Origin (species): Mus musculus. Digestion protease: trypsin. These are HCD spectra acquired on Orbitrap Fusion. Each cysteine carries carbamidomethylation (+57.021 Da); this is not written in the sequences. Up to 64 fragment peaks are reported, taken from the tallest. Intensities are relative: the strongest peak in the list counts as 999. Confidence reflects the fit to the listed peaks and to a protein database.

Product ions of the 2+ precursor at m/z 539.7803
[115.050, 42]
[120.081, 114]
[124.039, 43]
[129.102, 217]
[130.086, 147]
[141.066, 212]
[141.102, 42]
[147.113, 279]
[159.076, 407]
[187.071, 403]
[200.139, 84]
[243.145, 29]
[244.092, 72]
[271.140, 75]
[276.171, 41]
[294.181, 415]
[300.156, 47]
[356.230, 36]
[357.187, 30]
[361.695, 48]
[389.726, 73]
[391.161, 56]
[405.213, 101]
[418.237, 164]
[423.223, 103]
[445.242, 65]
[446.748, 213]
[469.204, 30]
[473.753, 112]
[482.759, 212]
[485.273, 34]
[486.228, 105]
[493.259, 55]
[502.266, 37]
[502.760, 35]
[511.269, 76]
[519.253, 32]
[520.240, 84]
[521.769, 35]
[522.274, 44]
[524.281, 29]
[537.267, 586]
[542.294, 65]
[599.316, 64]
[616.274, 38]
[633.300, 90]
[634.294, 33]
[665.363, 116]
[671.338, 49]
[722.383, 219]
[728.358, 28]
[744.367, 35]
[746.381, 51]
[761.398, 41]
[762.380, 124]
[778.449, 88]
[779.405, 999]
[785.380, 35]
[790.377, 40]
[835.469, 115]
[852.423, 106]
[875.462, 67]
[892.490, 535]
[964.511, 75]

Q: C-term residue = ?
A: The residue is lysine (K).

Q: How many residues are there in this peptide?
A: It contains 8 residues.

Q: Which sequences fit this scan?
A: GEIK[GG]NEFK
Assignment confidence: confident

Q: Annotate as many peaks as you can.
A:
* 147.113 = y1
* 294.181 = y2
* 423.223 = y3
* 537.267 = y4
* 779.405 = y5
* 892.490 = y6
* 446.748 = y6(2+)
* 511.269 = y7(2+)
* 187.071 = b2
* 300.156 = b3
* 542.294 = b4
* 785.380 = b6
* 129.102 = y1-H2O
* 130.086 = y1-NH3
* 276.171 = y2-H2O
* 405.213 = y3-H2O
* 519.253 = y4-H2O
* 520.240 = y4-NH3
* 761.398 = y5-H2O
* 762.380 = y5-NH3
* 875.462 = y6-NH3
* 502.266 = y7-H2O(2+)
* 502.760 = y7-NH3(2+)
* 524.281 = b4-H2O
* 159.076 = a2
* 244.092 = int(NE)
* 356.230 = int(IK[GG])
* 357.187 = int(K[GG]N)
* 391.161 = int(NEF)
* 485.273 = int(EIK[GG])
* 486.228 = int(K[GG]NE)
* 599.316 = int(EIK[GG]N)
* 633.300 = int(K[GG]NEF)
* 120.081 = imm(F)

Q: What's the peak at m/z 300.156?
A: The ion observed at m/z 300.156 is b3. It represents the first 3 residues (GEI), charge 1+.